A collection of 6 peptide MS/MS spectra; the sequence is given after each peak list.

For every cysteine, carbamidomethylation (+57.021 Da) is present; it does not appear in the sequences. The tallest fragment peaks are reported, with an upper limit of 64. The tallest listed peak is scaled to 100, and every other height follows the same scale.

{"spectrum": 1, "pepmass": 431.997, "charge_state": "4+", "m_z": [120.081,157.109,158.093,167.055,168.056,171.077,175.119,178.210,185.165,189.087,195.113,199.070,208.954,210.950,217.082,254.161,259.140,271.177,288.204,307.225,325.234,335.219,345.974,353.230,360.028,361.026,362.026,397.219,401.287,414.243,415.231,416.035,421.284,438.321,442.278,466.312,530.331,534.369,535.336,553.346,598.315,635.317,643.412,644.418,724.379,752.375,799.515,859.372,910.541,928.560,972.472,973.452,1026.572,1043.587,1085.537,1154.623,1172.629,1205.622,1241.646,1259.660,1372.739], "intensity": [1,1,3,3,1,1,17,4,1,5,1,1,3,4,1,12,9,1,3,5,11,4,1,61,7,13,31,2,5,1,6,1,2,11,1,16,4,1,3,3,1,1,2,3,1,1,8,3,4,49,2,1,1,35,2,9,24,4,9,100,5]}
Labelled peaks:
| m/z | ion |
|---|---|
| 175.119 | y1 +R |
| 288.204 | y2 +L |
| 401.287 | y3 +L |
| 530.331 | y4 +E |
| 643.412 | y5 +L |
| 799.515 | y6 +R |
| 928.560 | y7 +E |
| 1043.587 | y8 +D |
| 1172.629 | y9 +E |
| 1259.660 | y10 +S |
| 1372.739 | y11 +I |
| 254.161 | b2 +RP |
| 353.230 | b3 +V |
| 466.312 | b4 +I |
| 553.346 | b5 +S |
| 157.109 | y1-18 |
| 158.093 | y1-17 |
| 271.177 | y2-17 |
| 910.541 | y7-18 |
| 1154.623 | y9-18 |
| 1241.646 | y10-18 |
| 335.219 | b3-18 |
| 535.336 | b5-18 |
| 325.234 | a3 |
| 438.321 | a4 |
| 189.087 | internal-SE-28 |
| 199.070 | internal-SE-18 |
| 217.082 | internal-SE |
Call: RPVISEDERLELLR, 99%

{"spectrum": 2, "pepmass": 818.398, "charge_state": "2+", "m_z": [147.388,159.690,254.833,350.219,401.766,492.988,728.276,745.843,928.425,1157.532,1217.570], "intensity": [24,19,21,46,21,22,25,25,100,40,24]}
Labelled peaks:
| m/z | ion |
|---|---|
| 928.425 | y7 |
| 1157.532 | y9 +TQ |
| 350.219 | b3 +LVH |
Call: LVHETQPNHEEFR, 90%

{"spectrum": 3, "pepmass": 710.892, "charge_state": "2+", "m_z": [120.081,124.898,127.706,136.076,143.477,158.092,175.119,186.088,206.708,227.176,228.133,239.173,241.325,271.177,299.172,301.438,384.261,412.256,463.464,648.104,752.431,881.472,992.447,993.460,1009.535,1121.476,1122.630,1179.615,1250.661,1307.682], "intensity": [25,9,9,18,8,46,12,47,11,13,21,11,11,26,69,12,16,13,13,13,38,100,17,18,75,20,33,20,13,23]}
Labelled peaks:
| m/z | ion |
|---|---|
| 175.119 | y1 +R |
| 752.431 | y6 |
| 881.472 | y7 +E |
| 1009.535 | y8 +Q |
| 1122.630 | y9 +L |
| 1250.661 | y11 +GA |
| 1307.682 | y12 +G |
| 228.133 | b3 +IGG |
| 299.172 | b4 +A |
| 412.256 | b5 +L |
| 158.092 | y1-17 |
| 271.177 | y2-17 |
| 384.261 | y3-17 |
| 186.088 | internal-GGA |
| 227.176 | internal-LL |
| 136.076 | immonium Y |
Call: IGGALQEYTSLLR, 99%

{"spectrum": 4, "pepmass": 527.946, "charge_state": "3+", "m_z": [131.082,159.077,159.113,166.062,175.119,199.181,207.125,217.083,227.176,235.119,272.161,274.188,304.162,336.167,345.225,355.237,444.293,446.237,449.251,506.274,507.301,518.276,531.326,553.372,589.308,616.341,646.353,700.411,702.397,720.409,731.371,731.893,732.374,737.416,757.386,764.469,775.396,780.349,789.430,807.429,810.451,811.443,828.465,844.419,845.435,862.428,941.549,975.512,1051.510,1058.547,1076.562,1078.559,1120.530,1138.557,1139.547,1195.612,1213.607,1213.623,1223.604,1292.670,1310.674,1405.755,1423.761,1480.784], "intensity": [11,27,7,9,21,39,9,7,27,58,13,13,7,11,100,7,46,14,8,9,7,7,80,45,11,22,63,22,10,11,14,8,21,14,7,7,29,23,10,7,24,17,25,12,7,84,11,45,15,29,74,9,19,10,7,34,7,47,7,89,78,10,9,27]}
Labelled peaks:
| m/z | ion |
|---|---|
| 175.119 | y1 +R |
| 274.188 | y2 +V |
| 345.225 | y3 +A |
| 444.293 | y4 +V |
| 531.326 | y5 +S |
| 646.353 | y6 +D |
| 775.396 | y7 +E |
| 862.428 | y8 +S |
| 975.512 | y9 +I |
| 1076.562 | y10 +T |
| 1213.623 | y11 +H |
| 1310.674 | y12 +P |
| 1423.761 | y13 +L |
| 1480.784 | y14 +G |
| 159.077 | b2 +TG |
| 272.161 | b3 +L |
| 506.274 | b5 +PH |
| 304.162 | b6^2+ +T |
| 720.409 | b7 +I |
| 1051.510 | b10 +SED |
| 757.386 | y7-18 |
| 844.419 | y8-18 |
| 1058.547 | y10-18 |
| 1195.612 | y11-18 |
| 1292.670 | y12-18 |
| 1405.755 | y13-18 |
| 731.893 | y14-18^2+ |
| 732.374 | y14-17^2+ |
| 589.308 | b6-18 |
| 702.397 | b7-18 |
| 789.430 | b8-18 |
| 1120.530 | b11-18 |
| 131.082 | a2 |
| 207.125 | internal-PH-28 |
| 217.083 | internal-SE |
| 235.119 | internal-PH |
| 336.167 | internal-PHT |
| 449.251 | internal-LPHT |
Call: TGLPHTISEDSVAVR, 99%

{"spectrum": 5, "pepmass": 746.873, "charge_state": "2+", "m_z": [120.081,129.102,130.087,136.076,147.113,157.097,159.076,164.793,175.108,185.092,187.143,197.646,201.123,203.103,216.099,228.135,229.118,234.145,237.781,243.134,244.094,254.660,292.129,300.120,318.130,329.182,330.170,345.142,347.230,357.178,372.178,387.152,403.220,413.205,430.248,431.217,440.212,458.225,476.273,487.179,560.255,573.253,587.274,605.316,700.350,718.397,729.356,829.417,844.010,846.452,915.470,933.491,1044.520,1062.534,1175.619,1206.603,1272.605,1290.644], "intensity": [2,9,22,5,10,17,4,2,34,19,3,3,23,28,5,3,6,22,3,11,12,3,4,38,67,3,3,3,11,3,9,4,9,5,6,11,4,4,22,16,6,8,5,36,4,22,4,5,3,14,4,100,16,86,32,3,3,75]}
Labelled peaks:
| m/z | ion |
|---|---|
| 147.113 | y1 +K |
| 234.145 | y2 +S |
| 347.230 | y3 +L |
| 476.273 | y4 +E |
| 605.316 | y5 +E |
| 718.397 | y6 +I |
| 846.452 | y7 +Q |
| 933.491 | y8 +S |
| 1062.534 | y9 +E |
| 1175.619 | y10 +L |
| 1290.644 | y11 +D |
| 203.103 | b2 +TT |
| 318.130 | b3 +D |
| 431.217 | b4 +L |
| 560.255 | b5 +E |
| 129.102 | y1-18 |
| 130.087 | y1-17 |
| 1044.520 | y9-18 |
| 185.092 | b2-18 |
| 300.120 | b3-18 |
| 413.205 | b4-18 |
| 175.108 | a2 |
| 403.220 | a4 |
| 201.123 | internal-LS |
| 216.099 | internal-SQ |
| 229.118 | internal-DL |
| 243.134 | internal-LE |
| 329.182 | internal-SQI |
| 345.142 | internal-ESQ |
| 372.178 | internal-IEE |
| 458.225 | internal-LESQ |
Call: TTDLESQIEELSK, 99%

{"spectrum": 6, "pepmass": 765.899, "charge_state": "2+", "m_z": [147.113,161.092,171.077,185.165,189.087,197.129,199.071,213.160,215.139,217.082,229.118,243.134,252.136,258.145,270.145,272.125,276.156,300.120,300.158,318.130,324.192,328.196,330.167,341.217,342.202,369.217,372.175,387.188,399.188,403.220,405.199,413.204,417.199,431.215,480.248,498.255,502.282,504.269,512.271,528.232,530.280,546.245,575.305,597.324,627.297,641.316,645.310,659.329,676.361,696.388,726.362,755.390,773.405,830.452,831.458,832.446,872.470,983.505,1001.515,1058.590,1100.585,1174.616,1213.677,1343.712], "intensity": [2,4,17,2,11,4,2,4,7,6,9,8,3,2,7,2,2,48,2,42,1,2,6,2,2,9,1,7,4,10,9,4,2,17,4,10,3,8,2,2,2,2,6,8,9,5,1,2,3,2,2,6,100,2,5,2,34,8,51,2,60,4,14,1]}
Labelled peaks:
| m/z | ion |
|---|---|
| 147.113 | y1 +K |
| 276.156 | y2 +E |
| 405.199 | y3 +E |
| 504.269 | y4 +V |
| 575.305 | y5 +A |
| 773.405 | y7 +PT |
| 872.470 | y8 +V |
| 1001.515 | y9 +E |
| 1100.585 | y10 +V |
| 1213.677 | y11 +I |
| 189.087 | b2 +TS |
| 318.130 | b3 +E |
| 431.215 | b4 +I |
| 530.280 | b5 +V |
| 659.329 | b6 +E |
| 258.145 | y2-18 |
| 387.188 | y3-18 |
| 755.390 | y7-18 |
| 983.505 | y9-18 |
| 171.077 | b2-18 |
| 300.120 | b3-18 |
| 413.204 | b4-18 |
| 512.271 | b5-18 |
| 641.316 | b6-18 |
| 161.092 | a2 |
| 403.220 | a4 |
| 185.165 | internal-IV-28 |
| 197.129 | internal-VP |
| 199.071 | internal-SE-18 |
| 213.160 | internal-IV |
| 215.139 | internal-EI-28 |
| 217.082 | internal-SE |
| 229.118 | internal-VE |
| 243.134 | internal-EI |
| 252.136 | internal-PTA-18 |
| 270.145 | internal-PTA |
| 300.158 | internal-AVE |
| 324.192 | internal-EIV-18 |
| 330.167 | internal-SEI |
| 342.202 | internal-EIV |
| 369.217 | internal-VPTA |
| 498.255 | internal-PTAVE |
| 627.297 | internal-PTAVEE |
Call: TSEIVEVPTAVEEK, 99%

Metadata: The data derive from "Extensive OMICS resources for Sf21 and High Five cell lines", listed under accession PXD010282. The study covers Spodoptera frugiperda and Trichoplusia ni. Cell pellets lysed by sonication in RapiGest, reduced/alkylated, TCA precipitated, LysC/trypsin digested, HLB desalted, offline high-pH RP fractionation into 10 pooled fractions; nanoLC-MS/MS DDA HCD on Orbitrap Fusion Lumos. Enzyme used for proteolysis: trypsin. Where isotope peaks gave a fragment's charge, it was converted to its singly charged m/z.